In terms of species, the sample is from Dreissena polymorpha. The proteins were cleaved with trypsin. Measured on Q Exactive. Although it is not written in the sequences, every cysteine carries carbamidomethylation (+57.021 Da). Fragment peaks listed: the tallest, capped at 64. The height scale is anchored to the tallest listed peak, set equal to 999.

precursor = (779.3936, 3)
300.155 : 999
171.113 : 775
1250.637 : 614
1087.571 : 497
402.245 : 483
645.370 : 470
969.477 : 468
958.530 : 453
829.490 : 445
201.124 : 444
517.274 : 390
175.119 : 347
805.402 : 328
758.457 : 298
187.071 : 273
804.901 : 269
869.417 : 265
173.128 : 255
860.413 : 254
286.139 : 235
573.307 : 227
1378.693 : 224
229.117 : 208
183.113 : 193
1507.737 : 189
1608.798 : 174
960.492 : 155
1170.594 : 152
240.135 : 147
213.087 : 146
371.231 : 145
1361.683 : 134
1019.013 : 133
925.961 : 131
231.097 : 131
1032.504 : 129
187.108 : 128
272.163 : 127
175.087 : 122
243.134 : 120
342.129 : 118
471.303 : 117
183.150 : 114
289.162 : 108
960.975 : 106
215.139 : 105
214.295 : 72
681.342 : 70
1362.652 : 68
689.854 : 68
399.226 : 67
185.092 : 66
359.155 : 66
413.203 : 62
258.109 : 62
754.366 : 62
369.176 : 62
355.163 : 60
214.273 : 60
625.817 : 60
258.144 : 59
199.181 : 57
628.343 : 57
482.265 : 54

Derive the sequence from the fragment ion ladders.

Precursor m/z = 779.3936, charge = 3+, neutral mass = 2335.159 Da.

Starting from water plus a proton (19.018), the y series reads from the C-terminus:
y1 175.119: +156.101 = R
y2 289.162: +114.043 = N
y3 402.245: +113.083 = L/I
y4 517.274: +115.029 = D
y5 645.370: +128.096 = K
y6 758.457: +113.087 = L/I
y7 829.490: +71.033 = A
y8 958.530: +129.040 = E
y9 1087.571: +129.041 = E
y10 1250.637: +163.066 = Y
y11 1378.693: +128.056 = Q
y12 1507.737: +129.044 = E
y13 1608.798: +101.061 = T
From the end of the y ladder to the whole peptide (MH+): 727.37 = an open gap

b ladder from the N-terminus, baseline proton = 1.007:
b2 171.113: +170.106 = tentatively A + V, or G + L/I, order unknown
b3 300.155: +129.042 = E
b4 399.226: +99.071 = V

Given the precursor mass, the b ion at 399.226 and the y ion at 1608.798 break bonds that are 329.15 apart: an open gap

Sequence with mass gaps: [gap 170.106]EV[gap 329.15]TEQYEEALKDLNR. Read L as L or I.

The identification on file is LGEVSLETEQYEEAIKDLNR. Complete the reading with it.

LG accounts for the 170.106 gap (calc. 170.106).
SLE accounts for the 329.15 gap (calc. 329.159).
Calculated mass 2335.154 Da; observed 2335.159 Da.

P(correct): 0.99
Fragment matches: 175.119 [y1] | 289.162 [y2] | 402.245 [y3] | 517.274 [y4] | 645.370 [y5] | 758.457 [y6] | 829.490 [y7] | 958.530 [y8] | 1087.571 [y9] | 1250.637 [y10] | 625.817 [y10++] | 1378.693 [y11] | 689.854 [y11++] | 1507.737 [y12] | 754.366 [y12++] | 1608.798 [y13] | 804.901 [y13++] | 869.417 [y14++] | 925.961 [y15++] | 969.477 [y16++] | 1019.013 [y17++] | 171.113 [b2] | 300.155 [b3] | 399.226 [b4] | 628.343 [y5-NH3] | 1361.683 [y11-NH3] | 681.342 [y11-NH3++] | 860.413 [y14-H2O++] | 960.975 [y16-NH3++] | 272.163 [a3] | 371.231 [a4] | 173.128 [SL-CO internal] | 183.113 [SL-H2O internal] | 187.071 [GE internal] | 187.108 [VS internal] | 201.124 [SL internal] | 213.087 [ET-H2O internal] | 215.139 [LE-CO internal] | 229.117 [EV internal] | 231.097 [ET internal] | 243.134 [LE internal] | 258.109 [EQ internal] | 286.139 [GEV internal] | 359.155 [TEQ internal] | 805.402 [y13++ 13C]